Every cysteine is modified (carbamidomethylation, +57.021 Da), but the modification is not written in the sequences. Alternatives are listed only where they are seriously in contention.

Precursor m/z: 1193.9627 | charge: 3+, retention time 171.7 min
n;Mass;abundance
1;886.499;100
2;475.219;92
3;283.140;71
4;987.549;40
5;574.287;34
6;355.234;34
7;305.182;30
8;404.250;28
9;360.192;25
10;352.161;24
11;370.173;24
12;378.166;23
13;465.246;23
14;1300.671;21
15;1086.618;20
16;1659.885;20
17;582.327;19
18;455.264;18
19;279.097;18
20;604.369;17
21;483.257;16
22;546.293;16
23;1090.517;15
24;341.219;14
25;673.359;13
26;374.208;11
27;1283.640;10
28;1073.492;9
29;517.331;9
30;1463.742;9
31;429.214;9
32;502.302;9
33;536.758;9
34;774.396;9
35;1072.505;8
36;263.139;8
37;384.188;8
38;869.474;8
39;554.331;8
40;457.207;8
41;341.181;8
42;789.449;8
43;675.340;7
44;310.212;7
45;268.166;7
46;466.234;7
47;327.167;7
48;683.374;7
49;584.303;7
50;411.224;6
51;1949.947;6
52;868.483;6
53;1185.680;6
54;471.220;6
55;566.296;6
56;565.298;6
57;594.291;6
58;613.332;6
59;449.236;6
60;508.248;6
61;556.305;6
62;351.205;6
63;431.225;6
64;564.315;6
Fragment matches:
305.182  y3 +SAK
404.250  y4 +V
517.331  y5 +I
604.369  y6 +S
789.449  y8 +GQ
886.499  y9 +P
987.549  y10 +T
1086.618  y11 +V
1185.680  y12 +V
1659.885  y16
355.234  b3 +LQL
502.302  b4 +F
1090.517  b11
1300.671  b13 +PL
868.483  y9-H2O
869.474  y9-NH3
1072.505  b11-H2O
1073.492  b11-NH3
1283.640  b13-NH3
268.166  internal GPL
283.140  internal PGQ
310.212  internal IPV
360.192  internal PVY
370.173  internal NTGP
374.208  internal PLY
378.166  internal VYD
384.188  internal TPGQ
431.225  internal GPLY
475.219  internal PVYD
483.257  internal PGQSI
574.287  internal PVYDV
582.327  internal PGQSIV
673.359  internal PVYDVV
Potential peptides:
1) LQLFGGSDNTGPLYVTGSIPVYDVVTPGQSIVSAK (very likely, 90%)
PTMs: none; Theoretical neutral mass: 3578.8508 Da; Error: +4.3 ppm; Explained intensity: 73%; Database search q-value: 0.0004; Measured neutral mass: 3578.866 Da; Order not shown by the fragments: L1-L3, G5-G11, P12-L13, Y14-I19, P20-D23, G28-Q29, S33-K35

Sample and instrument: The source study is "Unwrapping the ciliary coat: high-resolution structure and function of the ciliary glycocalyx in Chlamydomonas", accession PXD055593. The sample is from Chlamydomonas reinhardtii. Conditions of this sample: strain: M32; genotype: wild type; material: isolated cilia. Digestion protease: trypsin. Fragmentation: HCD; instrument: Q Exactive HF.